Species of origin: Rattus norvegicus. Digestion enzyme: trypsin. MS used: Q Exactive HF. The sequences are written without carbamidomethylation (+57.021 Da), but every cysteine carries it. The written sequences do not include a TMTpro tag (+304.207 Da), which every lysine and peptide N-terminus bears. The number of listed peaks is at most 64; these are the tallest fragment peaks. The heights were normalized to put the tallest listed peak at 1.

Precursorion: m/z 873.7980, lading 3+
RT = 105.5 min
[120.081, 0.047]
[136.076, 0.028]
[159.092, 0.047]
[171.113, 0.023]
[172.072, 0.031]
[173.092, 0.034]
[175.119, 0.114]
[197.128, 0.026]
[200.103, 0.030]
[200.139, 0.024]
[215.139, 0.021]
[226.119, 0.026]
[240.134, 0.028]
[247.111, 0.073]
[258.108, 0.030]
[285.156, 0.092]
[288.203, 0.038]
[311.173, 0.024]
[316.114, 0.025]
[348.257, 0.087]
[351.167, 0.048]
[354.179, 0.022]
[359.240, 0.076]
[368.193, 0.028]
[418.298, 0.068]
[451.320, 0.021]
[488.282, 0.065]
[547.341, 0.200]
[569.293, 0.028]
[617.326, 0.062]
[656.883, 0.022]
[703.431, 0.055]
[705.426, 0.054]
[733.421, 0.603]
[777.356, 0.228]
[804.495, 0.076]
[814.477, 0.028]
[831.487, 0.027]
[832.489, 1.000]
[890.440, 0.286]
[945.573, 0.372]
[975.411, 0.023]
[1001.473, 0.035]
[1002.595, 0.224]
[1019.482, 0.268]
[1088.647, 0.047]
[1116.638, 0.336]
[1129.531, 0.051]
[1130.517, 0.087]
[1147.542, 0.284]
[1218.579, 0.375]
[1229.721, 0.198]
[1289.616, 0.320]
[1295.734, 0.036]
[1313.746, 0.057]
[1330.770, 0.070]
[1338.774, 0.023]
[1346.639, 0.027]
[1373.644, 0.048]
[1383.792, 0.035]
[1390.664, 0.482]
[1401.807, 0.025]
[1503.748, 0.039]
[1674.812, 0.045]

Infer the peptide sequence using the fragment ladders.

Since the precursor at m/z 873.7980 has charge 3+, its neutral mass is 2618.372 Da.

The y series is read from the C-terminus and starts from water plus a proton (19.018):
y1 175.119: +156.101 = R
y2 288.203: +113.084 = L/I
y3 359.240: +71.037 = A
y4 488.282: +129.042 = E
y5 617.326: +129.044 = E
y6 777.356: +160.030 = C(+57.02)
y7 890.440: +113.084 = L/I
y8 1019.482: +129.042 = E
y9 1147.542: +128.060 = Q
y10 1218.579: +71.037 = A
y11 1289.616: +71.037 = A
y12 1390.664: +101.048 = T
y13 1503.748: +113.084 = L/I
y15 1674.812: +171.064 = a mass that would fit G + N
From the last y ion to the intact peptide (MH+): 944.57 = residues left unassigned

We read the b series from the N-terminus, starting from a proton (1.007):
b1 418.298: +417.291 = L/I with the terminal +304.21
b2 547.341: +129.043 = E
b3 733.421: +186.080 = W
b4 832.489: +99.068 = V
b5 945.573: +113.084 = L/I
b6 1002.595: +57.022 = G
b7 1116.638: +114.043 = N
b8 1229.721: +113.083 = L/I
b9 1330.770: +101.049 = T
b10 1401.807: +71.037 = A

LEWVLGNITAAQELCEEALR is the matched peptide, and its calculated mass is 2618.370 Da. The steps do not tell L from I, so the letters chosen there are not shown by the ladders.

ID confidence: very strong, 99%
Ion assignments: 159.09 = W immonium; 171.11 = int(LG); 172.07 = int(GN); 173.09 = int(TA); 175.12 = y1; 197.13 = int(IT-H2O); 200.10 = int(AQ); 215.14 = int(IT); 258.11 = int(QE); 285.16 = int(LGN); 288.20 = y2; 359.24 = y3; 418.30 = b1; 488.28 = y4; 547.34 = b2; 617.33 = y5; 705.43 = a3; 733.42 = b3; 777.36 = y6; 804.50 = a4; 814.48 = b4-H2O; 832.49 = b4; 890.44 = y7; 945.57 = b5; 1001.47 = y8-H2O; 1002.60 = b6; 1019.48 = y8; 1088.65 = a7; 1116.64 = b7; 1129.53 = y9-H2O; 1130.52 = y9-NH3; 1147.54 = y9; 1218.58 = y10; 1229.72 = b8; 1289.62 = y11; 1313.75 = b9-NH3; 1330.77 = b9; 1373.64 = y12-NH3; 1383.79 = b10-H2O; 1390.66 = y12; 1401.81 = b10; 1503.75 = y13; 1674.81 = y15